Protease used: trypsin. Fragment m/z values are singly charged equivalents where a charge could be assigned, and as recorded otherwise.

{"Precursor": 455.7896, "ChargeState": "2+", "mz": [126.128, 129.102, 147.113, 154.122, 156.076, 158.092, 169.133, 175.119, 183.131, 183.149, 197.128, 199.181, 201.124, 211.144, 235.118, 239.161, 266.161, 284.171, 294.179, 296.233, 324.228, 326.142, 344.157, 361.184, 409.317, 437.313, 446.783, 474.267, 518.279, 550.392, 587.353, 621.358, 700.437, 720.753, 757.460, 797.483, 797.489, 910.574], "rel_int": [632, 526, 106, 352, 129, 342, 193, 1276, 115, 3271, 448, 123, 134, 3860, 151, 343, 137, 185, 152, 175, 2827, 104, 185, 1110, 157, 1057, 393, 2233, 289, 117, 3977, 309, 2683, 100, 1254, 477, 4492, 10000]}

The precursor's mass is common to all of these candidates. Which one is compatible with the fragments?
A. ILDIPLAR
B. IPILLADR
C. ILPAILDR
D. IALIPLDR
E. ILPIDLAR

B
Matched ions (b and y): 2 for A, 11 for B, 5 for C, 2 for D and 7 for E.

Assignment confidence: secure
What each peak is:
910.574	p
797.489	y7
587.353	y5
211.144	b2
183.149	a2
324.228	b3
700.437	y6
474.267	y4
175.119	y1
361.184	y3
437.313	b4
446.783	p-H2O 2+
158.092	y1-NH3
344.157	y3-NH3
296.233	a3
409.317	a4
294.179	y5 2+
550.392	b5